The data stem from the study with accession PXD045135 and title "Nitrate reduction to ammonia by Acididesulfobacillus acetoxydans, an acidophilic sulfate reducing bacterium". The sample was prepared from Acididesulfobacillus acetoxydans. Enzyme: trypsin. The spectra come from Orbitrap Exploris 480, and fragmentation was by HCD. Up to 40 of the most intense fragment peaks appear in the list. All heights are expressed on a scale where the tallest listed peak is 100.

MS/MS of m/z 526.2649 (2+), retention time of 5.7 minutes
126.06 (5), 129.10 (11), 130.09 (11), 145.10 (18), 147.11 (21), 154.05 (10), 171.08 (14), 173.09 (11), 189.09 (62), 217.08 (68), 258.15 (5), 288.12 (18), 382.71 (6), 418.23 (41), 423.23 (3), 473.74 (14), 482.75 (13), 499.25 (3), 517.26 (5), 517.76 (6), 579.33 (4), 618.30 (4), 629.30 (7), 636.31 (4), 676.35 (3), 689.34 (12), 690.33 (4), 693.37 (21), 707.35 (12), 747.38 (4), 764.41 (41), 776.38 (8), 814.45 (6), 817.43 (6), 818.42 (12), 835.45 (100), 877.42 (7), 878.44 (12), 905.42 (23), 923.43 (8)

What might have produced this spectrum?
SEAANRFEK, probability 0.99

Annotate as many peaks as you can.
y1-H2O = 129.10; y1-NH3 = 130.09; y1 = 147.11; a2 = 189.09; b2 = 217.08; y2-H2O = 258.15; b3 = 288.12; y6 2+ = 382.71; y7 2+ = 418.23; y3 = 423.23; y8-H2O 2+ = 473.74; y8 2+ = 482.75; precursor-H2O 2+ = 517.26; precursor-H2O 2+ isotope = 517.76; y4 = 579.33; b6 = 629.30; y5-NH3 = 676.35; y5 = 693.37; y6-NH3 = 747.38; y6 = 764.41; b7 = 776.38; y7-H2O = 817.43; y7-NH3 = 818.42; y7 = 835.45; a8 = 877.42; b8 = 905.42

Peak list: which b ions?
b2, b3, b6, b7 and b8.